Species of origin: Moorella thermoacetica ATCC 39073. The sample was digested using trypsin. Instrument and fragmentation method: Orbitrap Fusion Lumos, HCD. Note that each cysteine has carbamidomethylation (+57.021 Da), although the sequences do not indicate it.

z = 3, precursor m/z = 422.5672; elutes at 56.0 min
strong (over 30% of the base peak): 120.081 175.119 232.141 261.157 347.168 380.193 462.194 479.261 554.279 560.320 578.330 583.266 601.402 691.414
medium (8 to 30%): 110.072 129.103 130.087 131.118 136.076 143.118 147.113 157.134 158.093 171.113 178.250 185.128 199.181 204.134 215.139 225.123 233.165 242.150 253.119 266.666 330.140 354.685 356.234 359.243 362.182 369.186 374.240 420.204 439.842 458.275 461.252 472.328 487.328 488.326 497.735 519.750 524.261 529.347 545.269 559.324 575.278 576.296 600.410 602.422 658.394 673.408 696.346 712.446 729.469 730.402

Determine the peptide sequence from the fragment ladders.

The precursor sits at m/z 422.5672 with charge 3+, so the neutral mass is 1264.680 Da.

y fragments, read from the C-terminus, starting with one water and one proton (19.018):
y1 175.119: +156.101 = R
y2 232.141: +57.022 = G
y3 347.168: +115.027 = maybe D
y4 462.194: +115.026 = D
y5 575.278: +113.084 = L/I
Whole peptide (MH+) minus the last y ion: 690.41 = a gap, left open

b series, N-terminal residue first, counted from a proton (1.007):
b? 380.193: +379.186 = a gap, left open
b? 479.261: +99.068 = V
b? 578.330: +99.069 = V
b? 691.414: +113.084 = L/I

Sequence with mass gaps: [379.186 Da]VVLLD[115.027 Da]GR. Mass does not tell L from I, so L stands for either.

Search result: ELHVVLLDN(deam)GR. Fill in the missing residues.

ELH accounts for the 379.186 gap (calc. 379.186).
N(deam) accounts for the 115.027 gap (calc. 115.027).
Peptide mass: 1264.678 Da (calculated).

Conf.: confident
Fragment matches:
y4 462.194
y2 232.141
y3 347.168
b5 578.330
y1 175.119
b3 380.193
b4 479.261
b5-H2O 560.320
b6 691.414
b4-H2O 461.252
y5 575.278
b3-H2O 362.182
a2 215.139
H immonium 110.072
b2-H2O 225.123
y1-NH3 158.093
b6-H2O 673.408
y3-NH3 330.140